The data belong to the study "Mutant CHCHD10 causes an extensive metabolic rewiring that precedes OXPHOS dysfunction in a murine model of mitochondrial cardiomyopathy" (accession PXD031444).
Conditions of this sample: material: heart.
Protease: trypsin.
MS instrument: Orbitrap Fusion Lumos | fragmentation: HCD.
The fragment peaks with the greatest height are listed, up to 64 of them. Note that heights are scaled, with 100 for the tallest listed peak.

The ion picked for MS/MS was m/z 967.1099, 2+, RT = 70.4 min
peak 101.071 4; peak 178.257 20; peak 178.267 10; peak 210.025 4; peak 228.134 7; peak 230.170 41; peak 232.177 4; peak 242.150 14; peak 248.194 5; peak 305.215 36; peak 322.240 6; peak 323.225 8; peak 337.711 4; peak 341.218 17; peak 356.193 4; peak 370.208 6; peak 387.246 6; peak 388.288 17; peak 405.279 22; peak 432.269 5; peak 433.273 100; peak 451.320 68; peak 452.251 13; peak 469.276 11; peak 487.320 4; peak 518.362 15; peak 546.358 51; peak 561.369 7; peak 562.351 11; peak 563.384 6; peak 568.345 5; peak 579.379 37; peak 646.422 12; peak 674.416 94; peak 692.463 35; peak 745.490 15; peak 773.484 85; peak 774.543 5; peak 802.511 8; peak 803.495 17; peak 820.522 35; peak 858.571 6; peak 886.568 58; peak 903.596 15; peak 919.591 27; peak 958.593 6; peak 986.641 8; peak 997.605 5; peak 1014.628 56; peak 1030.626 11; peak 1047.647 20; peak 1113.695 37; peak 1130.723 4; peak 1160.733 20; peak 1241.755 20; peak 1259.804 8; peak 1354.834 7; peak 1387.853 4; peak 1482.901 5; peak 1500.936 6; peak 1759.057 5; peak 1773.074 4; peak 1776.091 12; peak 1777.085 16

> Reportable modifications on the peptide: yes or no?
Yes, it bears a TMTpro tag on the N-terminus and a TMTpro tag on K11.

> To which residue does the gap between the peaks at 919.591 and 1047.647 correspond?
Gap 128.056: glutamine (Q), residue mass 128.059.

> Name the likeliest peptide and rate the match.
[TMTpro]-QIQVLQVQLQK[TMTpro]
Confidence in the match: 0.99
Alternatives: none

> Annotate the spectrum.
101.071 -> immonium Q; 228.134 -> int QV; 242.150 -> int IQ; 305.215 -> cleaved tag; 341.218 -> int IQV; 356.193 -> int QVQ; 370.208 -> int QLQ; 405.279 -> a1; 433.273 -> b1; 451.320 -> y1; 469.276 -> int QVLQ; 518.362 -> a2; 546.358 -> b2; 561.369 -> y2-18; 562.351 -> y2-17; 579.379 -> y2; 646.422 -> a3; 674.416 -> b3; 692.463 -> y3; 745.490 -> a4; 773.484 -> b4; 802.511 -> y4-18; 803.495 -> y4-17; 820.522 -> y4; 858.571 -> a5; 886.568 -> b5; 919.591 -> y5; 958.593 -> precursor-17^2+; 997.605 -> b6-17; 1014.628 -> b6; 1030.626 -> y6-17; 1047.647 -> y6; 1113.695 -> b7; 1160.733 -> y7; 1241.755 -> b8; 1259.804 -> y8; 1354.834 -> b9; 1387.853 -> y9; 1482.901 -> b10; 1500.936 -> y10